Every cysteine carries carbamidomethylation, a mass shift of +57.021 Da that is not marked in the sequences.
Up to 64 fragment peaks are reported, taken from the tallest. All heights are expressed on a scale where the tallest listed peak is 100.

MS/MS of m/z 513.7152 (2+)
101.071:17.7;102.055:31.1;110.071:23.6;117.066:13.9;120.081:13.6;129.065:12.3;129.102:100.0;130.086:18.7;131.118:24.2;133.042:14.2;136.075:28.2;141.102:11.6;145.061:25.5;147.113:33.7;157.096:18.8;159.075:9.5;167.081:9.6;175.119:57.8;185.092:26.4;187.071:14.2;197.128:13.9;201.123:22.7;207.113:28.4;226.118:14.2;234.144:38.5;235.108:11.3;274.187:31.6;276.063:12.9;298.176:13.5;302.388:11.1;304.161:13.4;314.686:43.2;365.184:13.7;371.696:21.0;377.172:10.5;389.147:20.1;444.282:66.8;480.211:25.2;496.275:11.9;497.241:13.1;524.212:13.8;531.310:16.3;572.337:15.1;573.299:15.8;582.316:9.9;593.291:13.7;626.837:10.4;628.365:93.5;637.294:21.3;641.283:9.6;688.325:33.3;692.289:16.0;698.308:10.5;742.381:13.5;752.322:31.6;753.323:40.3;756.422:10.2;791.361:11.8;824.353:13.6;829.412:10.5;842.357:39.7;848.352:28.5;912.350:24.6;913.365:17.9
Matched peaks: {"147.113": "y1 +K", "234.144": "y2 +S", "365.184": "y3 +M", "480.211": "y4 +D", "593.291": "y5 +I", "753.323": "y6 +C", "145.061": "b2 +SG", "129.102": "y1-H2O", "130.086": "y1-NH3", "117.066": "a2", "102.055": "immonium E", "133.042": "immonium C(cam)"}
Match: SGECIDMSK
Confidence: very high
Other contenders: nothing close
Mods: only the fixed ones; Chemical formula: C39H67N11O17S2; Precursor mass error: +0.1 ppm; Explained intensity: 25%; Backbone bonds with an ion: 7 of 8; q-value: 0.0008; From protein: Very low-density lipoprotein receptor (Vldlr, P98156); Measured neutral mass: 1025.416 Da

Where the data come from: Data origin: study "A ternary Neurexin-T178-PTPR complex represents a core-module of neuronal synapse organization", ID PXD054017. The study covers Mus musculus and Rattus norvegicus. Experimental condition: material: brain membrane fraction; treatment: none (input membranes); method: Q Exactive HF-X, HCD top25. Digestion enzyme: trypsin. Precursor fragmentation: HCD.